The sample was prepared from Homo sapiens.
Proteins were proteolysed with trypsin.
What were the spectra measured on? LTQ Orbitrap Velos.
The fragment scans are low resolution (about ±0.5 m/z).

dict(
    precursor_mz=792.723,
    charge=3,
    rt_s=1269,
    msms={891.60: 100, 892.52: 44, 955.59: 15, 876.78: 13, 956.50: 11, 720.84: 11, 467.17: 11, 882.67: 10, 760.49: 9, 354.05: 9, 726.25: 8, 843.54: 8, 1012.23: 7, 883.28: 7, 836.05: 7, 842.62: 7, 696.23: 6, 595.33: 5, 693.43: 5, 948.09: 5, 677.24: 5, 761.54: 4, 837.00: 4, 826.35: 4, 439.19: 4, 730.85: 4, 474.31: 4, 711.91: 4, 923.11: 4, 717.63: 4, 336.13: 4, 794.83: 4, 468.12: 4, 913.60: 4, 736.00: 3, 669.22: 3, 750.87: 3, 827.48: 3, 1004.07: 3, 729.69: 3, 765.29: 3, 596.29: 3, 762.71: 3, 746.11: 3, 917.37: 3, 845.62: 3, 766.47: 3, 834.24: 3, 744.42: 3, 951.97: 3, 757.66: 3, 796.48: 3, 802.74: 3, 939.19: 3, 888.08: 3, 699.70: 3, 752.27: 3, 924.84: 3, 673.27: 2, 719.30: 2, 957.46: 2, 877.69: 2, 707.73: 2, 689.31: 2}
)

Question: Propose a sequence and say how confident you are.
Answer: {"SEHLKPPPGNC[+57.0215]GFEHSKPTTR": 0.99}

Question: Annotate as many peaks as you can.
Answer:
* 891.60 = y16(2+)
* 955.59 = y8 or y17(2+)
* 720.84 = y19(3+)
* 467.17 = b4
* 882.67 = y16-H2O(2+) or y16-NH3(2+)
* 354.05 = b3
* 595.33 = b5
* 826.35 = y7
* 474.31 = y4
* 468.12 = b4 M+1
* 689.31 = y6

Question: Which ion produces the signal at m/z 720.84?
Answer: The peak at m/z 720.84 belongs to y19(3+), i.e. the last 19 residues (HLKPPPGNCGFEHSKPTTR), charge 3+.

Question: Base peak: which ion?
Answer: It is y16(2+) at m/z 891.60: the last 16 residues (PPPGNCGFEHSKPTTR), charge 2+.

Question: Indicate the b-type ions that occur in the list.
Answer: b3, b4 and b5.